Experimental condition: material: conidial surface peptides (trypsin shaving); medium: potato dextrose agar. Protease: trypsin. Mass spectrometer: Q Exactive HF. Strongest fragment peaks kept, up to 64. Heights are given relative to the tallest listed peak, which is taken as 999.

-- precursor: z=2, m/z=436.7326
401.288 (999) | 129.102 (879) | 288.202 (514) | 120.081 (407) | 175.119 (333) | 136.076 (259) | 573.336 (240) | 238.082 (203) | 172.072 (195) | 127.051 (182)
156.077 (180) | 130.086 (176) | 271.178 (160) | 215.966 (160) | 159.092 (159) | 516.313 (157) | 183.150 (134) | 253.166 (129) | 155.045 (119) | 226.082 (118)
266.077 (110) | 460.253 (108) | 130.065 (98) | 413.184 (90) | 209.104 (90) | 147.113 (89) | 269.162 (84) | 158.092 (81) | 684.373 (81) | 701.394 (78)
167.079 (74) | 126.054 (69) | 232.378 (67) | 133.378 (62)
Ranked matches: {"GNQGDLRL": 0.99}
Elemental formula: C35H61N13O13
Monoisotopic mass: 871.4512 Da
Intensity explained: 37%
Observed mass: 871.451 Da
Termini: one end was not made by the enzyme
Order not fixed by the main ion series: G1-N2, R7-L8
Peak assignments:
401.288 (999) (y3) | 129.102 (879) (?) | 288.202 (514) (y2) | 120.081 (407) (?) | 175.119 (333) (?) | 136.076 (259) (?) | 573.336 (240) (y5) | 238.082 (203) (?) | 172.072 (195) (b2) | 127.051 (182) (?)
156.077 (180) (?) | 130.086 (176) (?) | 271.178 (160) (y2-NH3) | 215.966 (160) (?) | 159.092 (159) (?) | 516.313 (157) (y4) | 183.150 (134) (?) | 253.166 (129) (?) | 155.045 (119) (b2-NH3) | 226.082 (118) (?)
266.077 (110) (?) | 460.253 (108) (?) | 130.065 (98) (?) | 413.184 (90) (?) | 209.104 (90) (?) | 147.113 (89) (?) | 269.162 (84) (?) | 158.092 (81) (?) | 684.373 (81) (y6-NH3) | 701.394 (78) (y6)
167.079 (74) (?) | 126.054 (69) (?) | 232.378 (67) (?) | 133.378 (62) (?)